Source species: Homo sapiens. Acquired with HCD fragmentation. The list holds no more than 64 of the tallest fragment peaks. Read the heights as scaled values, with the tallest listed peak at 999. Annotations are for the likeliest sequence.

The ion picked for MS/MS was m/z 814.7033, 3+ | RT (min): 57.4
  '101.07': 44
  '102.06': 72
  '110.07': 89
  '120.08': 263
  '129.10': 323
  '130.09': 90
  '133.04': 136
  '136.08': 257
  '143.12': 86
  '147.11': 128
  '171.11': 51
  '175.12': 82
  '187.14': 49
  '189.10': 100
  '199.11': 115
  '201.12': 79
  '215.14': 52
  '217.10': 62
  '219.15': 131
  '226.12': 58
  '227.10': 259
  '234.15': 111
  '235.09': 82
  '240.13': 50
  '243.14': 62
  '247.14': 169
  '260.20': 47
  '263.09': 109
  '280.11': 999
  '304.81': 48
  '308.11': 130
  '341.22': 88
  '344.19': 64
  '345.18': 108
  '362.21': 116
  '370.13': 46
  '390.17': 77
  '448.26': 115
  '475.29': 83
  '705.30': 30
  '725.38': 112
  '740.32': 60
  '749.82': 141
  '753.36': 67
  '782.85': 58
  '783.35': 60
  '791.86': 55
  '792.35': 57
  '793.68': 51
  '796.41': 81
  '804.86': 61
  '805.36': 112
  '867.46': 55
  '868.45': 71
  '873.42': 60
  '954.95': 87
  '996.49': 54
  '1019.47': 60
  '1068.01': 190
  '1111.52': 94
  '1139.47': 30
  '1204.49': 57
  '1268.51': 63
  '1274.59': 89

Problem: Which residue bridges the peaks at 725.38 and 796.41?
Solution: The spacing of 71.03 matches alanine (A), whose residue mass is 71.04.

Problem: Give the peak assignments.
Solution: 101.07: immonium Q; 102.06: immonium E; 120.08: immonium F; 129.10: y1-H2O+; 130.09: y1-NH3+; 133.04: a1+; 136.08: immonium Y; 147.11: y1+; 199.11: PE-CO internal; 227.10: PE internal; 234.15: y2+; 280.11: a2+; 308.11: b2+; 344.19: y3-H2O+; 345.18: y3-NH3+; 362.21: y3+; 390.17: PEY internal; 475.29: y4+; 725.38: y6+; 796.41: y7+; 867.46: y8+; 873.42: y16++; 954.95: y17++; 996.49: y9+; 1019.47: y18++; 1068.01: y19++; 1111.52: y10+; 1139.47: b20-H2O++; 1274.59: y11+

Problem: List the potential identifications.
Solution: C[+57.0215]FPEYTGANKYDEAASYIQSK, 99%

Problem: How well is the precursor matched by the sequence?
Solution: Calculated m/z 814.7021 implies an error of +1.4 ppm.

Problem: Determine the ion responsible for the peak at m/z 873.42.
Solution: m/z 873.42 is y16++: the last 16 residues (TGANKYDEAASYIQSK), charge 2+.

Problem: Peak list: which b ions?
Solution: b2.